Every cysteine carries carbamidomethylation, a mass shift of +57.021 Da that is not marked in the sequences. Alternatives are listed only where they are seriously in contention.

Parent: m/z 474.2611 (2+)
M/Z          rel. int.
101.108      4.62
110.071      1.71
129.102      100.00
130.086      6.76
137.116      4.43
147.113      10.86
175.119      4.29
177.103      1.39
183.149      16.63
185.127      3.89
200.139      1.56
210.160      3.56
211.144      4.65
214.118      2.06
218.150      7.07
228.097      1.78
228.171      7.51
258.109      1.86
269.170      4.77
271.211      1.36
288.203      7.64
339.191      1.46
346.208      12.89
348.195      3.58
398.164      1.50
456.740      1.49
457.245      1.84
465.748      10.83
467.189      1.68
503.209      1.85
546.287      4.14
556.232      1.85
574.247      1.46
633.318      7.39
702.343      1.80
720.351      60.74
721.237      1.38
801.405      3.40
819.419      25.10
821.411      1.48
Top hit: KVSSAEGAAK
Probability: 0.99
Elemental formula: C39H70N12O15 | Intensity explained: 80% | Measured neutral mass: 946.508 Da | Stretches of unproven order: A5-E6, G7-A8
Assignments:
* 129.102 = y1-H2O
* 720.351 = y8
* 819.419 = y9
* 346.208 = y4
* 147.113 = y1
* 465.748 = parent-NH3 2+
* 228.171 = b2
* 633.318 = y7
* 218.150 = y2
* 130.086 = y1-NH3
* 211.144 = b2-NH3
* 101.108 = a1
* 546.287 = y6
* 210.160 = b2-H2O
* 801.405 = b9
* 258.109 = AEG internal
* 702.343 = y8-H2O
* 200.139 = y2-H2O

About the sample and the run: Source organism: Homo sapiens. Experimental condition: material: prostate tissue, FFPE radical prostatectomy; method: Super-SILAC spike-in standard, Q Exactive; extract: whole cell protein extract, FASP digest, SAX fractionation. Digestion of the proteins employed trypsin. Fragmentation: HCD.